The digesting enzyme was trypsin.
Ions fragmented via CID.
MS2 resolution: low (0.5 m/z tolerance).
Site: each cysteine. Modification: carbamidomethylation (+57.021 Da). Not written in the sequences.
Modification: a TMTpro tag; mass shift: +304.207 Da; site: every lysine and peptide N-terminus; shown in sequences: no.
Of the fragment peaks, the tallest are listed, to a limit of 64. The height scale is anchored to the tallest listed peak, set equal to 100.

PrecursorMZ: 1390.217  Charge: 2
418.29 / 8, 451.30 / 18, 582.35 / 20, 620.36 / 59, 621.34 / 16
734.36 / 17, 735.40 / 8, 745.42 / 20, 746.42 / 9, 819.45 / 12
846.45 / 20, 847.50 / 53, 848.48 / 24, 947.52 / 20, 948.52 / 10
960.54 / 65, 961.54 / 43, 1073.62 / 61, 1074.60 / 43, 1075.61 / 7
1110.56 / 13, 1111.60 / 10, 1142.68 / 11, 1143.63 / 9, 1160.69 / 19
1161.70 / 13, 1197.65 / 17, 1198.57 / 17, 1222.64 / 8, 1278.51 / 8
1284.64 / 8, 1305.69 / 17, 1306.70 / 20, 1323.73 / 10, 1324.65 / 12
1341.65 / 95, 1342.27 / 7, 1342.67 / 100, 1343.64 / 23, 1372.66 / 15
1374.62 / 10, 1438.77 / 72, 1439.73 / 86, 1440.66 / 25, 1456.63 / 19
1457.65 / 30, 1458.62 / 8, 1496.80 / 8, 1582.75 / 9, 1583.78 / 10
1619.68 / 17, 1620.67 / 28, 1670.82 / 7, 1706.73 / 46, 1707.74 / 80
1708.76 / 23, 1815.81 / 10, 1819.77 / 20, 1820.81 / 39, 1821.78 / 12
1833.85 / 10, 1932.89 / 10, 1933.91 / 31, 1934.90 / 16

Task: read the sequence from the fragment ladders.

Precursor: m/z 1390.217; charge: 2+; neutral mass: 2778.419 Da.

y ladder, starting at 19.018 for water plus a proton, read from the C-terminus:
y1 451.30: +432.28 = K(+304.21)
y2 582.35: +131.05 = M
y3 745.42: +163.07 = Y
y4 846.45: +101.03 = T
y5 947.52: +101.07 = T
y6 1110.56: +163.04 = Y
y7 1197.65: +87.09 = S
y8 1284.64: +86.99 = S
y9 1341.65: +57.01 = G
y10 1456.63: +114.98 = D
y11 1619.68: +163.05 = Y
y12 1706.73: +87.05 = S
y13 1819.77: +113.04 = L/I
y14 1932.89: +113.12 = L/I
Remaining mass between the last y ion and MH+: 846.54 = an unread stretch

From the N-terminus, the b series, with one proton (1.007) as its origin:
b1 418.29: +417.28 = L/I with the terminal +304.21
b3 620.36: +202.07 = possibly A + M, or D + S, or T + T
b? 734.36: +114.00 = tentatively N, or G + G
b? 847.50: +113.14 = L/I
b? 960.54: +113.04 = L/I
b? 1073.62: +113.08 = L/I
b? 1160.69: +87.07 = S
b? 1323.73: +163.04 = Y
b? 1438.77: +115.04 = D
b? 1582.75: +143.98 = possibly G + S
b? 1933.91: +351.16 = an unread stretch

Sequence with mass gaps: L<gap 202.07><gap 114.00>LLLSYDGSSYTTYMK. I and L are not distinguished.

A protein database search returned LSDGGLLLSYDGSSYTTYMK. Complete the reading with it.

The gap of 202.07 is SD, calculated 202.059.
The gap of 114.00 is GG, calculated 114.043.
Total: 2778.428 Da calculated, 2778.419 Da from the precursor.

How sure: confident, 99%
Assigned peaks: 451.30 [y1], 582.35 [y2], 745.42 [y3], 846.45 [y4], 947.52 [y5], 1110.56 [y6], 1197.65 [y7], 1284.64 [y8], 1341.65 [y9], 1456.63 [y10], 1619.68 [y11], 1706.73 [y12], 1819.77 [y13], 1932.89 [y14], 418.29 [b1], 620.36 [b3], 734.36 [b5], 847.50 [b6], 960.54 [b7], 1073.62 [b8], 1160.69 [b9], 1323.73 [b10], 1438.77 [b11], 1582.75 [b13], 1933.91 [b16], 1324.65 [y9-17], 1142.68 [b9-18], 1305.69 [b10-18], 819.45 [a6], 621.34 [b3 iso1], 735.40 [b5 iso1], 746.42 [y3 iso1], 848.48 [b6 iso1], 948.52 [y5 iso1], 961.54 [b7 iso1], 1074.60 [b8 iso1], 1111.60 [y6 iso1], 1143.63 [b9-18 iso1], 1161.70 [b9 iso1], 1583.78 [b13 iso1], 1934.90 [b16 iso1]